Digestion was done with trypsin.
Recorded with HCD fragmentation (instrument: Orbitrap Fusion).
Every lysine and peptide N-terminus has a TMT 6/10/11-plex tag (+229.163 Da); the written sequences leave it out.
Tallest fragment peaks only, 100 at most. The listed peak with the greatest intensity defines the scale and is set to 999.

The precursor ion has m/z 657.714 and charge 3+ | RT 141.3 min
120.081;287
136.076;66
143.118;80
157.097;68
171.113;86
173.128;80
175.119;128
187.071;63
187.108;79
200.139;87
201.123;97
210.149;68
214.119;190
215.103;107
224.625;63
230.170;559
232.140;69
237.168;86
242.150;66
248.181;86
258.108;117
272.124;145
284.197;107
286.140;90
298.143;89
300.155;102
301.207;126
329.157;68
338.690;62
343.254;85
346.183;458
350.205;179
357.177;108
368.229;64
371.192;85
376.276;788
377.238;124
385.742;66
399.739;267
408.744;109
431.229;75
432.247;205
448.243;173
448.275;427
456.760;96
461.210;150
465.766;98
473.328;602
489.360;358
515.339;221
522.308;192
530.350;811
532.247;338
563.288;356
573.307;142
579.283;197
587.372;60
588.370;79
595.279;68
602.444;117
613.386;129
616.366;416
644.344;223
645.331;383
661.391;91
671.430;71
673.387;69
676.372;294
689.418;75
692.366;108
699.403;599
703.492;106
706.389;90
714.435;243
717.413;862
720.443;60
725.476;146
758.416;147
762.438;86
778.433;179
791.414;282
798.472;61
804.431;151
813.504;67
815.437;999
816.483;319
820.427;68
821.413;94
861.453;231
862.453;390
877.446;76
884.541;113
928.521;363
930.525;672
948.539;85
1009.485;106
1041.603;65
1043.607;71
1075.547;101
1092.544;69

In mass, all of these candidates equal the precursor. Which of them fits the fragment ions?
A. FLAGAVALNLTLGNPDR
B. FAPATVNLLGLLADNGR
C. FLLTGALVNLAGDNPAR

B; FAPATVNLLGLLADNGR. Matched b and y ions stand at 3 for A, 18 for B and 2 for C.

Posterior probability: 99%
Interpreted peaks:
y1 175.119
y2 232.140
y3 346.183
y4 461.210
y5 532.247
y6 645.331
y7 758.416
y8 815.437
y9 928.521
y10 1041.603
y15^2 762.438
b1 377.238
b2 448.275
b4 616.366
b5 717.413
b6 816.483
b7 930.525
b8 1043.607
y3-NH3 329.157
b5-H2O 699.403
b6-H2O 798.472
a4 588.370
a5 689.418
int(LLG) 284.197
int(LAD) 300.155
immonium F 120.081
cleaved tag 230.170